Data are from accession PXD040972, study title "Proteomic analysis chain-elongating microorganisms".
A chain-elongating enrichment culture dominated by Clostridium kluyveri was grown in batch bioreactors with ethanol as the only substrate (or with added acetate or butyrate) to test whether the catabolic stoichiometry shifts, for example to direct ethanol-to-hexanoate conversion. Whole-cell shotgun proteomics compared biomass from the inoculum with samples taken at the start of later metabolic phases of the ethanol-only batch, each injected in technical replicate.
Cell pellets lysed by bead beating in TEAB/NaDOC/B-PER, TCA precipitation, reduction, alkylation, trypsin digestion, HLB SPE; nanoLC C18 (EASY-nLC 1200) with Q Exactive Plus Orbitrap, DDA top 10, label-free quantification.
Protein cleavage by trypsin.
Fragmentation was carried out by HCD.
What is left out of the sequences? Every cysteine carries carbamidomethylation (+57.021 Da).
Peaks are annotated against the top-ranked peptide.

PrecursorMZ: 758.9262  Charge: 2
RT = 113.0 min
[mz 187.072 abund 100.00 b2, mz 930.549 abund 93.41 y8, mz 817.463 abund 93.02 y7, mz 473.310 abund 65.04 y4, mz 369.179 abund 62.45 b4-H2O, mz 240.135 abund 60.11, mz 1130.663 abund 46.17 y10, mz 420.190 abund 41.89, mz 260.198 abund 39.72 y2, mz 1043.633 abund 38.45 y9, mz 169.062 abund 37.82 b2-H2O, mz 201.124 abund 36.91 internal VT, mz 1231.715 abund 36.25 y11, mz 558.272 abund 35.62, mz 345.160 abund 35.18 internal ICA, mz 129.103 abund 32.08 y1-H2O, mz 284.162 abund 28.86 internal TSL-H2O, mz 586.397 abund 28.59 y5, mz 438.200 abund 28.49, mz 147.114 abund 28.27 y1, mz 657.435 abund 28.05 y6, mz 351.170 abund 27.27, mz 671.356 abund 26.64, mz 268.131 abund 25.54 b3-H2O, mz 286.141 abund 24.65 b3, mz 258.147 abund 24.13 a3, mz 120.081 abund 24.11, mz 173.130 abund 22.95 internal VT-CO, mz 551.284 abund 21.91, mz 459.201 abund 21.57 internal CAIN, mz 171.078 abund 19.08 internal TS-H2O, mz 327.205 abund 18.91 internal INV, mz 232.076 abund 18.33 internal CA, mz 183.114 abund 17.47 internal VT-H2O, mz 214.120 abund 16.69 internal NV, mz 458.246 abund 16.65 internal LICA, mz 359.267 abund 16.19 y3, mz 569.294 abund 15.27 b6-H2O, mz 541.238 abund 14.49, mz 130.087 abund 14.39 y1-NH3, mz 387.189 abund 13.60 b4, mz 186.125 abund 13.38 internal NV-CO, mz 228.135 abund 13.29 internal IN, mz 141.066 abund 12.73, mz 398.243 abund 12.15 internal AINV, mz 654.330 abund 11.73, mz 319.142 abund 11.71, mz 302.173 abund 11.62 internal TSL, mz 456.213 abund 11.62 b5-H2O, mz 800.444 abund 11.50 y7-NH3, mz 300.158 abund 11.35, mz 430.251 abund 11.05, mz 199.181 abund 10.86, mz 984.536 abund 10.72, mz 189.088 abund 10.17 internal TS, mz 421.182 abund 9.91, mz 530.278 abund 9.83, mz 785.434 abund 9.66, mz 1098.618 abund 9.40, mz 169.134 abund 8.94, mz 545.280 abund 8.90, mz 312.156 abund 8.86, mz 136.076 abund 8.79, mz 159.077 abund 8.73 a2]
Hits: {"EGVTSLICAINVLK": "secure"}
Modified residues: only the fixed ones | Elemental formula: C66H117N17O21S | Calculated monoisotopic mass: 1515.8331 Da | Mass error: +3.2 ppm | Cleavages seen: 12 of 13 | Measured neutral mass: 1515.838 Da